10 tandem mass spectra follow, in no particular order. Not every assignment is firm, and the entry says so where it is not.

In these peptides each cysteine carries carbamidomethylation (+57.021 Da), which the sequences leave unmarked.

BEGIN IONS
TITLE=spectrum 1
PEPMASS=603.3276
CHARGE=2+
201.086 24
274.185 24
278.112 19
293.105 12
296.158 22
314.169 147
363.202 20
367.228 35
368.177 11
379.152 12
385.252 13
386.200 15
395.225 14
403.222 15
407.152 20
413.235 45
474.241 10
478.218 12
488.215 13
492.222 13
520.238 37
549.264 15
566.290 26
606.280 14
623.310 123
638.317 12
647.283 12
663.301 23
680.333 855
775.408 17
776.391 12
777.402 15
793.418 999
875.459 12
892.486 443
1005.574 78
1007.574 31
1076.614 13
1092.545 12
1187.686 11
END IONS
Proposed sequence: EALVLGGYEVR (confidence 99%)
PTMs: none
Monoisotopic mass: 1204.6452 Da
Precursor neutral mass: 1204.641 Da
Order not shown by the fragments: Y8-E9, V10-R11
Peak labels: 201.086 (b_2), 274.185 (y_2), 278.112 (int(GGY)), 296.158 (b_3-H2O), 314.169 (b_3), 386.200 (y_3-NH3), 395.225 (b_4-H2O), 407.152 (int(GGYE)), 413.235 (b_4), 549.264 (y_4-NH3), 566.290 (y_4), 606.280 (y_5-NH3), 623.310 (y_5), 663.301 (y_6-NH3), 680.333 (y_6), 775.408 (y_7-H2O), 776.391 (y_7-NH3), 793.418 (y_7), 875.459 (y_8-NH3), 892.486 (y_8), 1005.574 (y_9), 1076.614 (y_10)

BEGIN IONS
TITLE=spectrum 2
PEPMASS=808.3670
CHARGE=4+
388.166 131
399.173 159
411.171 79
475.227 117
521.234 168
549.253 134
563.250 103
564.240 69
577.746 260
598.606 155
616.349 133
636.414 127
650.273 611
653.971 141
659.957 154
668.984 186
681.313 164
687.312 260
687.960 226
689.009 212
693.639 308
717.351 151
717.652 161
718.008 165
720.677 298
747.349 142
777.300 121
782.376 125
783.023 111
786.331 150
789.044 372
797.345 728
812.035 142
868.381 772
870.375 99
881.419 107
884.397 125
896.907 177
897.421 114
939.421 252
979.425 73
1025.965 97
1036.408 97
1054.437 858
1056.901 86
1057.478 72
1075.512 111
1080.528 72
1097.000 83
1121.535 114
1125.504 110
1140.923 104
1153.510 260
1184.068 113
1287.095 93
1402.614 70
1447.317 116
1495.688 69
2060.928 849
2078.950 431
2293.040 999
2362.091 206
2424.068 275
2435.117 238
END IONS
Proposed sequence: DGWHSWPIAHHWPQGPSTVDAAFSWDDK (confidence 90%)
PTMs: none
Monoisotopic mass: 3229.4431 Da
Precursor neutral mass: 3229.439 Da
Order not shown by the fragments: D1-P7, A9-Q14, P16-T18, W25-K28
Peak labels: 399.173 (y_6^2), 549.253 (int(HWPQ)), 563.250 (y_4), 650.273 (y_5), 789.044 (y_21^3), 797.345 (y_6), 812.035 (b_22^3), 868.381 (y_7), 896.907 (b_15^2), 939.421 (y_8), 979.425 (b_8), 1054.437 (y_9), 1153.510 (y_10), 1495.688 (y_14), 2060.928 (b_18-NH3)

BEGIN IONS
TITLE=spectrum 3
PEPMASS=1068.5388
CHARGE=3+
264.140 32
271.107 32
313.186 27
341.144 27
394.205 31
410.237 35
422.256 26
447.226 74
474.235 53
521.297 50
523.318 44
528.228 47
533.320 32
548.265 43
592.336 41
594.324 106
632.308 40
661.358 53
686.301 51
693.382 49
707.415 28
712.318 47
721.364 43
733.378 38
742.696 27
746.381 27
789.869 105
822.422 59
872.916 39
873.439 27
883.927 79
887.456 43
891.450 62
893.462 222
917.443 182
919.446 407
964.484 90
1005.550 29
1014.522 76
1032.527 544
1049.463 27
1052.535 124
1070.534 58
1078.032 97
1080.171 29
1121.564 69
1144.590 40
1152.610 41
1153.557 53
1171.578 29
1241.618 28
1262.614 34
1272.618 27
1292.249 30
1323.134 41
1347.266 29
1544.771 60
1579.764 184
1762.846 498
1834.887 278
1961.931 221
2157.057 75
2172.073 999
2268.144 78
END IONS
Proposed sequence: GELFLTEEIPIQAPSPAEETSAAETATTTAK (confidence 90%)
PTMs: none
Monoisotopic mass: 3202.5769 Da
Precursor neutral mass: 3202.595 Da
Order not shown by the fragments: G1-F4, L5-T6, P10-I11, P14-A22, T27-K31
Peak labels: 313.186 (int(IQA)), 447.226 (b_4), 474.235 (y_10-NH3^2), 521.297 (y_5), 528.228 (int(PAEET)), 592.336 (y_6), 594.324 (int(PIQAPS)), 632.308 (y_13-H2O^2), 661.358 (b_6), 693.382 (y_7), 822.422 (y_8), 872.916 (y_18-H2O^2), 891.450 (a_8), 893.462 (y_9), 917.443 (y_19^2), 919.446 (b_8), 1014.522 (b_9-H2O), 1032.527 (b_9), 1078.032 (y_22-NH3^2), 1762.846 (y_18), 1961.931 (y_20), 2172.073 (y_22), 2268.144 (y_23-NH3)

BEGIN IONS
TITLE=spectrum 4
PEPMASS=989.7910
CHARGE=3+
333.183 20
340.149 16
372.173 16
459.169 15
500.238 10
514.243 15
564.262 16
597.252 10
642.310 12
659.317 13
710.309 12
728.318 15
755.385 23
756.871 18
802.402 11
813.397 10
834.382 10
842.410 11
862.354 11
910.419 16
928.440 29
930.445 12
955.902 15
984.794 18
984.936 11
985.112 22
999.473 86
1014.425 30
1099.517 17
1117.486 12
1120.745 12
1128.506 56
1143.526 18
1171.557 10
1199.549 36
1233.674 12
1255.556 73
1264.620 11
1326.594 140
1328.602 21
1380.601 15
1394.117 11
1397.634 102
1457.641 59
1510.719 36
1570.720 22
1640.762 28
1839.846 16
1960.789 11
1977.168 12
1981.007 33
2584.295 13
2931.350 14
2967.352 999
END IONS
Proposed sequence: [-17.0265]-QVEQEKCELQAALEEAEASLEHEEGK (confidence 50%); else [-17.0265]-QVEQEKCEIQAALEEAEASLEHEEGK (confidence 50%)
Precursor neutral mass: 2966.351 Da
Peak labels for the first candidate: 333.183 (y_3), 340.149 (b_3), 459.169 (int(EEAE)), 500.238 (y_9^2), 564.262 (b_9^2), 597.252 (b_5), 710.309 (y_6-H2O), 728.318 (y_6), 910.419 (y_8-H2O), 928.440 (y_8), 984.936 (b_17^2), 999.473 (y_9), 1014.425 (b_8), 1128.506 (y_10), 1199.549 (y_11), 1255.556 (b_10), 1326.594 (b_11), 1328.602 (y_12), 1380.601 (b_12-NH3), 1397.634 (b_12), 1457.641 (y_13), 1510.719 (b_13), 1570.720 (y_14), 1839.846 (b_16), 2967.352 (p)

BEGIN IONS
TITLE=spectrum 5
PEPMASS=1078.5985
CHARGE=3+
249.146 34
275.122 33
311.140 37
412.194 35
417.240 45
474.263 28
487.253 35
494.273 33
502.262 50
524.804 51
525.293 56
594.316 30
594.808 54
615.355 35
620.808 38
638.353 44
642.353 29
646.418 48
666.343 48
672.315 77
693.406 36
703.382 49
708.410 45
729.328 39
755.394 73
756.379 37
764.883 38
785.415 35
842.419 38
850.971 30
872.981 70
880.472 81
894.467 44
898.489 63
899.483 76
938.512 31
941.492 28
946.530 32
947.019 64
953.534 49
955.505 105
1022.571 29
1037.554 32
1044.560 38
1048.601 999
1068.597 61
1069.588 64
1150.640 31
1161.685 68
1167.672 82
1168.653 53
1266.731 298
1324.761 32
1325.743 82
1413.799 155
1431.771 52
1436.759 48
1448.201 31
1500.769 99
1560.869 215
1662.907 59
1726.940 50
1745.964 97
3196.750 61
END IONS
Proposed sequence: ILSPTESAVGIVVFFTTFYIPAAYVLSSLK (confidence 90%)
PTMs: none
Monoisotopic mass: 3232.7675 Da
Precursor neutral mass: 3232.774 Da
Order not shown by the fragments: I1-V9, T16-F18, P21-Y24, V25-K30
Peak labels: 311.140 (int(FY)), 417.240 (y_4-NH3), 524.804 (y_10^2), 646.418 (y_6), 880.472 (b_9-H2O), 898.489 (b_9), 955.505 (b_10), 1048.601 (y_10), 1068.597 (b_11), 1161.685 (y_11), 1167.672 (b_12), 1168.653 (y_21^2), 1266.731 (b_13), 1324.761 (y_12), 1413.799 (b_14), 1560.869 (b_15)

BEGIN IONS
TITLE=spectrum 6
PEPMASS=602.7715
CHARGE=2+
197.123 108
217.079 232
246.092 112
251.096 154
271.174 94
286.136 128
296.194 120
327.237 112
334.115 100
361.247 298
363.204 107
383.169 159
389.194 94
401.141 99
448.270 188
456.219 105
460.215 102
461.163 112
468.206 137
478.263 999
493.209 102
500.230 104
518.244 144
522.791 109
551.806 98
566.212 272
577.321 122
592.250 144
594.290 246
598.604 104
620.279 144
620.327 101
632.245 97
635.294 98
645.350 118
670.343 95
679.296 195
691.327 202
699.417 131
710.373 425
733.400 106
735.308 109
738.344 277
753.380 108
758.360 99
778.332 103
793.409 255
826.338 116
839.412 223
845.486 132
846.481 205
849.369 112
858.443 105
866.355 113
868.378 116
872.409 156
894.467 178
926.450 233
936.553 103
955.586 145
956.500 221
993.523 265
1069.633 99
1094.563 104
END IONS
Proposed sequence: DYSEDFSLTK (confidence 90%)
PTMs: none
Monoisotopic mass: 1203.5295 Da
Precursor neutral mass: 1203.528 Da
Order not shown by the fragments: D1-Y2, D5-F6, L8-K10
Peak labels: 361.247 (y_3), 448.270 (y_4), 710.373 (y_6), 839.412 (y_7), 926.450 (y_8)

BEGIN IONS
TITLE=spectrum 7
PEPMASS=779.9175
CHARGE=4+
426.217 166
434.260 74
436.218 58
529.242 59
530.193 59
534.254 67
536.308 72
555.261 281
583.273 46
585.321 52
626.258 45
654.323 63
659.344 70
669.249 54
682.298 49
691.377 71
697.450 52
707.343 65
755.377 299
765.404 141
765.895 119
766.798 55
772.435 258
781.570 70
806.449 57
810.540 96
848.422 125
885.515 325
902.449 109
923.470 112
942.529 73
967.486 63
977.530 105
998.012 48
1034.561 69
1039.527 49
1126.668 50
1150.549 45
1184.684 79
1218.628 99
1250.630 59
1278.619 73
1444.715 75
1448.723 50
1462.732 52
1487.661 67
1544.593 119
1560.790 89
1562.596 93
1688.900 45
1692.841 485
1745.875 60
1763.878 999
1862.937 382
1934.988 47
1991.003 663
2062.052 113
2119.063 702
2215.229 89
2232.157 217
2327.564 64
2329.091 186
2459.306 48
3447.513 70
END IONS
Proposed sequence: GMGTALKLLLGAGAVAYGVRESVFTVEGGHR (confidence 90%)
PTMs: none
Monoisotopic mass: 3115.6601 Da
Precursor neutral mass: 3115.641 Da
Order not shown by the fragments: G1-K7, G18-V23, G28-R31
Peak labels: 426.217 (y_4), 434.260 (b_9-H2O^2), 555.261 (y_5), 654.323 (y_6), 659.344 (b_7), 755.377 (y_7), 765.404 (y_14^2), 772.435 (b_8), 885.515 (b_9), 902.449 (y_8), 923.470 (y_17-NH3^2), 967.486 (y_18^2), 1126.668 (b_12), 1692.841 (y_15), 1745.875 (y_16-H2O), 1763.878 (y_16), 1862.937 (y_17), 1991.003 (y_19), 2062.052 (y_20), 2119.063 (y_21), 2215.229 (b_23), 2232.157 (y_22)

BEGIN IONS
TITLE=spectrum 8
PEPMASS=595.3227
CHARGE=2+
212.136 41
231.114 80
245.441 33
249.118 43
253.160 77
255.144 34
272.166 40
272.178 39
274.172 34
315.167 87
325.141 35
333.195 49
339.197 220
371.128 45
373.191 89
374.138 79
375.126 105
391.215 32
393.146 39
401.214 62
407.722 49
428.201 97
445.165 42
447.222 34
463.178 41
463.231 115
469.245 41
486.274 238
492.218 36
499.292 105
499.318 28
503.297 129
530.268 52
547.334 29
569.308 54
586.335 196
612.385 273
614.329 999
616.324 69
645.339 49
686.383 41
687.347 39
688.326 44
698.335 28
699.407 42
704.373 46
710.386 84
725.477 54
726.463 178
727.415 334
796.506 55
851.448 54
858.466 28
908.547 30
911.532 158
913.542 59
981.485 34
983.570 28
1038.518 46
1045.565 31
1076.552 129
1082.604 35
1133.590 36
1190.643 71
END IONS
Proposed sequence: [+42.0106]-MALKQISSNR (confidence 50%)
Precursor neutral mass: 1188.631 Da
Peak labels: 407.722 (b_7^2), 463.231 (y_4), 469.245 (b_4-NH3), 486.274 (b_4), 586.335 (a_5), 614.329 (b_5), 687.347 (y_6-NH3), 704.373 (y_6), 710.386 (b_6-NH3), 727.415 (b_6)

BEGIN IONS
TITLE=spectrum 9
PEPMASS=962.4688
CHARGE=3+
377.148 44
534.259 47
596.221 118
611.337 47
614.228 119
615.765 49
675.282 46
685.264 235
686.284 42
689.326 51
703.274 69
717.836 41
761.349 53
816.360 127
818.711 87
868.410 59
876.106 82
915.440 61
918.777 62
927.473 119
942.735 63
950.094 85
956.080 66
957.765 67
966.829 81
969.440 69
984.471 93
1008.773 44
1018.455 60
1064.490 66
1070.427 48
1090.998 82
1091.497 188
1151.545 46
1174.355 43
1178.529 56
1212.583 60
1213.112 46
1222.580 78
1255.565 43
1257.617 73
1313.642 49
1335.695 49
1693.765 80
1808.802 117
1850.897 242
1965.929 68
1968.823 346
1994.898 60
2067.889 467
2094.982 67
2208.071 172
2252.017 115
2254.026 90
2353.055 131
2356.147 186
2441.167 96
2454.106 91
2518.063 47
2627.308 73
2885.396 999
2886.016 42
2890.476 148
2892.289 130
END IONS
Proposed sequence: MQLASFLEDPQYQDQHSLHTEVIR (confidence 60%)
Precursor neutral mass: 2884.385 Da
Peak labels: 918.777 (y_23^3), 1018.455 (b_9-NH3), 1212.583 (y_20-H2O^2), 1313.642 (y_22^2), 1850.897 (y_15), 1965.929 (y_16), 2094.982 (y_17), 2208.071 (y_18), 2252.017 (b_19-NH3), 2353.055 (b_20-NH3)

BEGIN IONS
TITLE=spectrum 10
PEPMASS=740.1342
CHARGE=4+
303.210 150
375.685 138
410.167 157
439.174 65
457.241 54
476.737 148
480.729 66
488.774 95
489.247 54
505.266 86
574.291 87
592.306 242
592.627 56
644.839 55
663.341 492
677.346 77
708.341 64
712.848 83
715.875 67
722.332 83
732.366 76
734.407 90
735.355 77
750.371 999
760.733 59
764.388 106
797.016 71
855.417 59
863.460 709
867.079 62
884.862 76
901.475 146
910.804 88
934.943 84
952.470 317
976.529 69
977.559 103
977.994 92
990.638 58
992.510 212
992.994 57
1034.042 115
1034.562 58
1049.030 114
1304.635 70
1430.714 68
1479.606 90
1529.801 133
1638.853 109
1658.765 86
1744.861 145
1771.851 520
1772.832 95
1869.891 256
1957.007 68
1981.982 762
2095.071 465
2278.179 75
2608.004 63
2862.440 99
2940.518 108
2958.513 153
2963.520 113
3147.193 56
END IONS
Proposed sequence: LPGHAGSINEVAFHPDEPIILSASSDKR (confidence 90%)
PTMs: none
Monoisotopic mass: 2956.5043 Da
Precursor neutral mass: 2956.508 Da
Order not shown by the fragments: L1-H14, D16-E17, S25-D26, K27-R28
Peak labels: 303.210 (y_2), 375.685 (y_7^2), 488.774 (y_9^2), 505.266 (y_4), 574.291 (y_5-H2O), 592.306 (y_5), 663.341 (y_6), 715.875 (b_14^2), 732.366 (y_7-H2O), 750.371 (y_7), 764.388 (b_15^2), 863.460 (y_8), 934.943 (b_18^2), 976.529 (y_9), 1430.714 (b_14), 1771.851 (b_17), 1981.982 (b_19), 2095.071 (b_20), 2278.179 (b_22-NH3)

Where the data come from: Species sampled: Mus musculus. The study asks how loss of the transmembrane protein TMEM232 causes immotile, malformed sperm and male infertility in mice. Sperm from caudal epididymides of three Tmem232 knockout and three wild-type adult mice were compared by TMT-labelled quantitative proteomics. enzyme=trypsin. Mass spectrometer: timsTOF Pro. Multiply charged fragments may be listed at their singly charged m/z, since the data were charge-deconvoluted.